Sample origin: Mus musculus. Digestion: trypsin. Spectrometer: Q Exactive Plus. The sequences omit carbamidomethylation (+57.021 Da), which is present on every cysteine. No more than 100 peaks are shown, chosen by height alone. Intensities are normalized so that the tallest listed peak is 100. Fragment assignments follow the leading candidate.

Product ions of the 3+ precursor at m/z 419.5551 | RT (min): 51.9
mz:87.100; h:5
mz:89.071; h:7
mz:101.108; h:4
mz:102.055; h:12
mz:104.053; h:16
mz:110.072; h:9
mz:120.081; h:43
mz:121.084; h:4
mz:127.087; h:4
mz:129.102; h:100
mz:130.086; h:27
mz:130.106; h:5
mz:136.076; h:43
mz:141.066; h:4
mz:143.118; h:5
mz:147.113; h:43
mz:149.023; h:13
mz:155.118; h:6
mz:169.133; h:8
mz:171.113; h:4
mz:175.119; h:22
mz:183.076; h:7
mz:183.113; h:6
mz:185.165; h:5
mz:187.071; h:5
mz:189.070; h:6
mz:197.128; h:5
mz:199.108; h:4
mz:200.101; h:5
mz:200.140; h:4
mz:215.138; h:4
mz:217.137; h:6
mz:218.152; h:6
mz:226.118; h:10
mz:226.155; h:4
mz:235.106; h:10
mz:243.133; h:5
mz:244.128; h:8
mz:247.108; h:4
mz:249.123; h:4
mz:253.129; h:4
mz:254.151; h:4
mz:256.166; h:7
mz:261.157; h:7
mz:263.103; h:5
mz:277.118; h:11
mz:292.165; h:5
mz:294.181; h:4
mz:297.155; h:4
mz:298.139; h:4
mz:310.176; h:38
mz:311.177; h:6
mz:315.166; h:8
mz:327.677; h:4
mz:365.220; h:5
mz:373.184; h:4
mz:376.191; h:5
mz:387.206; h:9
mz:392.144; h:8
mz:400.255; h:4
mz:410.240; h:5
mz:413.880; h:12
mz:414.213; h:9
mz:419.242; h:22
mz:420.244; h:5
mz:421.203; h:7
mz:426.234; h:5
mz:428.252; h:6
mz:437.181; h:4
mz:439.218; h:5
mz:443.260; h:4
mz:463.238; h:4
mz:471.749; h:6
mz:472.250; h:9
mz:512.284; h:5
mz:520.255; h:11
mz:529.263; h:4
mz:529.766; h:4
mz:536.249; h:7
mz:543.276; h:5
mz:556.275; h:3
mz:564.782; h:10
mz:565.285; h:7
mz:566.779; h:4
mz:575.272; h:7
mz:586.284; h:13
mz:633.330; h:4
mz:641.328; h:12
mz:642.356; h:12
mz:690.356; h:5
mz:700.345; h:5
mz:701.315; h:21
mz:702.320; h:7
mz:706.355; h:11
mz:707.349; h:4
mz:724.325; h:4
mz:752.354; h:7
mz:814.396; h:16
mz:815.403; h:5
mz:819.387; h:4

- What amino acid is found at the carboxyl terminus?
  Lysine [K].

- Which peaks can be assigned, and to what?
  {"147.113": "y1", "310.176": "y2", "439.218": "y3", "586.284": "y4", "701.315": "y5", "814.396": "y6", "471.749": "y7^2+", "529.263": "y8^2+", "564.782": "y9^2+", "200.140": "b2", "315.166": "b3", "443.260": "b4", "129.102": "y1-H2O", "130.086": "y1-NH3", "292.165": "y2-H2O", "421.203": "y3-H2O", "463.238": "y7-NH3^2+", "520.255": "y8-H2O^2+", "183.113": "b2-NH3", "297.155": "b3-H2O", "298.139": "b3-NH3", "426.234": "b4-NH3", "327.677": "b6-NH3^2+", "101.108": "a1", "413.880": "parent-NH3^3+", "392.144": "internal DFE", "428.252": "internal ADKL", "102.055": "imm E", "120.081": "imm F", "136.076": "imm Y", "121.084": "imm F 13C", "130.106": "y1-H2O 13C", "311.177": "y2 13C", "414.213": "parent-NH3^3+ 13C", "529.766": "y8^2+ 13C", "565.285": "y9^2+ 13C", "702.320": "y5 13C", "815.403": "y6 13C"}

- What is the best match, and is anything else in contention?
  1) KADKLDFEYK - confident, 99%